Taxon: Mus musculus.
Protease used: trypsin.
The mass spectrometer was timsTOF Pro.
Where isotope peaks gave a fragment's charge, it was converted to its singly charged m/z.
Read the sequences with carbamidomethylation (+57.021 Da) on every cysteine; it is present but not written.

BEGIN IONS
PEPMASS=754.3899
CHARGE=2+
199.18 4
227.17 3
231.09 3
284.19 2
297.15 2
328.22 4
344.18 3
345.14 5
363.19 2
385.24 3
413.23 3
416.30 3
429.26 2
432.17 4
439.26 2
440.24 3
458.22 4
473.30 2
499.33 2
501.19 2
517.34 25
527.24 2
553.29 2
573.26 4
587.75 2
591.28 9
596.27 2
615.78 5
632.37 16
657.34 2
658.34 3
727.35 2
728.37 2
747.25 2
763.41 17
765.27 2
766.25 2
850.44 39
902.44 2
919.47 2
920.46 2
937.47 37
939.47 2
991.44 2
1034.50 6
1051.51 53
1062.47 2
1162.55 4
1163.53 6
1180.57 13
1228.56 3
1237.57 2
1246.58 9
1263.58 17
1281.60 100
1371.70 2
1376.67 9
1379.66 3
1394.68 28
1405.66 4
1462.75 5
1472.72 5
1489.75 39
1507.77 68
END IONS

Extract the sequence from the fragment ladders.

Precursor: m/z 754.3899; charge: 2+; neutral mass: 1506.765 Da.

y-ion series, C-terminus onward, starting at 19.018 (water plus a proton):
y? 416.30: +397.28 = a gap that this step does not resolve
y? 517.34: +101.04 = T
y? 632.37: +115.03 = D
y? 763.41: +131.04 = M
y? 850.44: +87.03 = S
y? 937.47: +87.03 = S
y? 1051.51: +114.04 = N
y? 1180.57: +129.06 = E
y? 1281.60: +101.03 = T
y? 1394.68: +113.08 = L/I
End of the y ladder to MH+: 113.09 = L/I

b ladder (N-terminus first), start = proton (1.007):
b2 227.17: +226.16 = a mass that would fit L/I + L/I
b3 328.22: +101.05 = T
b? 658.34: +330.12 = a gap that this step does not resolve
b? 991.44: +333.10 = a gap that fits M(+15.99) + W (order open)

Sequence with mass gaps: LLTENSSMDT<gap 397.28>. Mass does not tell L from I, so L stands for either.

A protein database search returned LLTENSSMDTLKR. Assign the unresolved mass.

397.28: LKR, 397.280 by calculation
Peptide mass: 1506.771 Da (calculated).

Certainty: 99%
Labelled peaks:
- y3 +LKR, 416.30
- y4 +T, 517.34
- y5 +D, 632.37
- y6 +M, 763.41
- y7 +S, 850.44
- y8 +S, 937.47
- y9 +N, 1051.51
- y10 +E, 1180.57
- y11 +T, 1281.60
- y12 +L, 1394.68
- b2 +LL, 227.17
- b3 +T, 328.22
- b6 +ENS, 658.34
- b9 +SMD, 991.44
- y4-H2O, 499.33
- y8-H2O, 919.47
- y10-H2O, 1162.55
- y10-NH3, 1163.53
- y12-H2O, 1376.67
- b4-H2O, 439.26
- b5-H2O, 553.29
- b7-H2O, 727.35
- a2, 199.18
- parent, 1507.77
- internal-LTE, 344.18
- internal-TEN, 345.14